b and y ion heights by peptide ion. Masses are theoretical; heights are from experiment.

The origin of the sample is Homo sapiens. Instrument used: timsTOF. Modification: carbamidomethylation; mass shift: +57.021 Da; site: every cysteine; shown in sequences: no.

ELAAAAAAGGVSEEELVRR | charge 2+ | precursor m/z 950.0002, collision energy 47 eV
314.171 84 b3
527.282 31 b6
669.357 99 b8
672.415 100 y5
1116.601 57 y9

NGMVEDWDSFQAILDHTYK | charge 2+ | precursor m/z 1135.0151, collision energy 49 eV
303.112 34 b3
402.181 45 b4
531.223 43 b5
646.250 100 b6
663.310 32 y5
776.394 25 y6
832.329 21 b7
889.478 41 y7
947.356 43 b8
960.515 38 y8
1088.573 17 y9
1235.642 24 y10
1322.674 22 y11
1437.701 37 y12

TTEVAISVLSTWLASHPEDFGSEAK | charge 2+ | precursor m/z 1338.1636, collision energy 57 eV
491.246 77 y5
502.251 84 b5
615.335 100 b6
638.314 66 y6
702.367 80 b7
753.341 25 y7
801.435 37 b8
882.384 36 y8
979.437 57 y9
1203.528 27 y11
1274.565 66 y12
1387.649 34 y13

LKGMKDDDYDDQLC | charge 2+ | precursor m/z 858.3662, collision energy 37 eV
242.186 58 b2
292.133 100 y2
420.191 64 y3
535.218 42 y4
558.343 52 b5
650.245 34 y5
673.370 31 b6
788.397 86 b7
903.424 48 b8
928.335 49 y7
1043.362 44 y8
1066.487 47 b9
1158.389 46 y9
1181.514 71 b10
1286.484 26 y10
1296.541 40 b11
1417.525 28 y11
1424.600 81 b12
1474.546 35 y12
1537.684 37 b13

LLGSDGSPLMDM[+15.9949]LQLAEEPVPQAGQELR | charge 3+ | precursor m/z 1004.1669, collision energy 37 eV
417.246 100 y3
449.741 34 y8^2
547.801 68 y10^2
602.326 42 y5
612.323 96 y11^2
889.476 45 y16^2
898.474 32 y8
1094.595 57 y10
1346.633 95 b13
1423.718 57 y13

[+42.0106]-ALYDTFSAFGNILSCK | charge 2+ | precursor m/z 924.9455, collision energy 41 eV
227.139 33 b2
307.143 36 y2
390.202 33 b3
394.175 85 y3
505.229 61 b4
507.260 24 y4
606.277 41 b5
620.344 42 y5
734.387 66 y6
753.345 36 b6
791.408 100 y7
840.377 40 b7
911.415 53 b8
938.476 52 y8
1009.514 40 y9
1058.483 35 b9
1096.546 67 y10
1115.504 32 b10
1229.547 21 b11
1243.614 27 y11
1342.631 23 b12
1344.662 48 y12
1459.689 17 y13
1542.747 22 b14

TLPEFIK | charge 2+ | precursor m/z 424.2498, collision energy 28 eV
260.197 67 y2
407.265 71 y3
536.308 100 y4
633.361 87 y5
746.445 32 y6

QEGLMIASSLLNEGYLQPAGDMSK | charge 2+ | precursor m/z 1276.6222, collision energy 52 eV
365.185 82 y3
537.234 55 y5
608.271 92 y6
705.324 79 y7
833.382 98 y8
946.466 100 y9
1109.530 53 y10
1166.551 57 y11
1295.594 24 y12
1409.637 37 y13
1522.721 29 y14

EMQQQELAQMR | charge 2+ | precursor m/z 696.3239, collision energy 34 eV
389.149 45 b3
434.218 24 y3
505.255 100 y4
517.208 19 b4
618.339 63 y5
645.266 63 b5
747.382 76 y6
774.309 20 b6
875.440 21 y7
887.393 39 b7
958.430 25 b8
1003.499 28 y8
1086.488 43 b9
1131.557 24 y9
1217.529 46 b10

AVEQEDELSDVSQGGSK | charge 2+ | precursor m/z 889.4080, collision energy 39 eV
300.155 76 b3
348.188 100 y4
428.214 96 b4
476.246 58 y5
557.257 72 b5
563.278 71 y6
662.347 46 y7
672.284 36 b6
777.374 76 y8
801.326 57 b7
864.406 61 y9
914.410 30 b8
977.490 30 y10
1001.442 65 b9
1106.532 47 y11
1116.469 64 b10
1215.538 75 b11
1221.559 36 y12
1350.602 37 y13
1478.661 81 y14
1487.650 28 b14

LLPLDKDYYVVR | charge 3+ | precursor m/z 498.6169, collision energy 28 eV
373.256 47 y3
536.319 100 y4
585.811 67 y9^2
634.338 85 y10^2
699.382 45 y5
814.409 38 y6
942.504 39 y7
1057.531 68 y8
1170.615 27 y9

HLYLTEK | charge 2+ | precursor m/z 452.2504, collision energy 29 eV
251.150 48 b2
377.203 35 y3
414.214 100 b3
490.287 42 y4
527.298 22 b4
628.345 52 b5
653.350 39 y5
757.388 40 b6
766.435 49 y6

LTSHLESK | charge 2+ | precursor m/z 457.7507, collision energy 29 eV
363.187 100 y3
439.230 62 b4
476.271 62 y4
613.330 30 y5
768.389 31 b7
801.410 26 y7

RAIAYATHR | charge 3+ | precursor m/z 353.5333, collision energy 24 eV
207.116 15 y3^2
228.146 24 b2
312.178 16 y2
341.230 20 b3
359.685 19 y6^2
412.267 60 b4
413.226 38 y3
484.263 100 y4
575.330 30 b5
646.367 26 b6
647.326 15 y5
718.363 20 y6
747.415 16 b7
831.447 12 y7